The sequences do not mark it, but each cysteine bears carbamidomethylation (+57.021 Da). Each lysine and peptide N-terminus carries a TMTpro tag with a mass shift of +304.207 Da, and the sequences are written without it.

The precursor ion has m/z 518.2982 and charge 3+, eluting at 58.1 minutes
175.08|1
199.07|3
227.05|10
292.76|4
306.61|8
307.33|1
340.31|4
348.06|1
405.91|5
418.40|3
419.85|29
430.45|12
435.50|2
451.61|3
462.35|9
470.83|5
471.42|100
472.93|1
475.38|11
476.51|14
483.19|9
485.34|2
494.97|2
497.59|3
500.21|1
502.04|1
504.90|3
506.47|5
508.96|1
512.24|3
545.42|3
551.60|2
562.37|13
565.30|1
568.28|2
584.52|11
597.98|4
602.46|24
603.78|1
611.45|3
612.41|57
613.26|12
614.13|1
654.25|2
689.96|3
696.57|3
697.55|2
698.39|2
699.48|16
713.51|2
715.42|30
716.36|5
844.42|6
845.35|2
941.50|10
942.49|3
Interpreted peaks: {"430.45": "y4", "545.42": "y5 +D", "602.46": "y6 +G", "715.42": "y7 +I", "844.42": "y8 +E", "941.50": "y9 +P", "471.42": "y9(2+)", "568.28": "y11(2+) +GH", "418.40": "b1 +L", "475.38": "b2 +G", "612.41": "b3 +H", "419.85": "b5(2+) +PE", "476.51": "b6(2+) +I", "504.90": "b7(2+) +G", "562.37": "b8(2+) +D", "597.98": "b9(2+) +A", "689.96": "b11(2+) +IA", "292.76": "y6-H2O(2+)", "462.35": "y9-H2O(2+)", "613.26": "b3 13C", "716.36": "y7 13C", "845.35": "y8 13C", "942.49": "y9 13C"}
Best candidate: LGHPEIGDAIAR
Confidence: 99%
Other possibilities: n/a
Molecular formula: C62[13C]7H114N18[15N]2O20
Theoretical neutral mass: 1551.8694 Da
Error: +2.2 ppm
Share of listed intensity explained: 75%
Backbone bonds with an ion: 10 of 11
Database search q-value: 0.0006
Specificity: one end was not made by the enzyme
Order taken from the database: I10-A11

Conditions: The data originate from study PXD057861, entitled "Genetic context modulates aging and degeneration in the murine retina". The specimen is from Mus musculus. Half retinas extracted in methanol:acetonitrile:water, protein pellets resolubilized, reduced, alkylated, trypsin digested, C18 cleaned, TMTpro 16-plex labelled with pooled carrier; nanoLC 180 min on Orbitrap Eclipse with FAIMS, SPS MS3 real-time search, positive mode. The sample: material: retina; mixed conditions: nine mouse strains at 4, 12 and 18 months, both sexes, plus pooled carrier channel. Enzymatic digestion was performed using trypsin. Setup: Orbitrap Eclipse, CID. Expect fragment mass errors of up to 0.5 m/z.